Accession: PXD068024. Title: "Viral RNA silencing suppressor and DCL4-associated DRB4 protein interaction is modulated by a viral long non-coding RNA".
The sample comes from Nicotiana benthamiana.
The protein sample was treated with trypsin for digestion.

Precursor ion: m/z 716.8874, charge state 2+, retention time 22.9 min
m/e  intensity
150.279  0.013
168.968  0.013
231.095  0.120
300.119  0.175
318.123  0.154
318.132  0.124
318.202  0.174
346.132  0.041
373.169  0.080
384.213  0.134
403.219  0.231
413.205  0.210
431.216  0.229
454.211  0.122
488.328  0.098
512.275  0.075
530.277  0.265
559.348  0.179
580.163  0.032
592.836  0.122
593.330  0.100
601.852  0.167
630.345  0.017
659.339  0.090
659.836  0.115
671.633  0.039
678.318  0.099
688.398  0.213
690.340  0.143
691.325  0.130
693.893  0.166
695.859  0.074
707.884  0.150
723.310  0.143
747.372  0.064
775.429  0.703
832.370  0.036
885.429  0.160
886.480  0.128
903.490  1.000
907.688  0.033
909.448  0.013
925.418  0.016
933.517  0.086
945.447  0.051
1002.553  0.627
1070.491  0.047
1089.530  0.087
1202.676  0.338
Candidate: TESLVQSEAVLTR
Conf.: very strong, 99%
Other possibilities: -
Modifications: none
Theoretical neutral mass: 1431.7569 Da
Error: +2.3 ppm
Matched intensity: 70%
Bonds covered: 8 of 12
Precursor neutral mass: 1431.760 Da
Order not shown by the fragments: T1-E2, V10-R13
Assigned peaks: y4 488.328 | y5 559.348 | y6 688.398 | y7 775.429 | y8 903.490 | y9 1002.553 | y11 1202.676 | y11++ 601.852 | b2 231.095 | b3 318.132 | b4 431.216 | b5 530.277 | b9 945.447 | y8-NH3 886.480 | y11-H2O++ 592.836 | y11-NH3++ 593.330 | b3-H2O 300.119 | b4-H2O 413.205 | b5-H2O 512.275 | a4 403.219 | precursor-H2O++ 707.884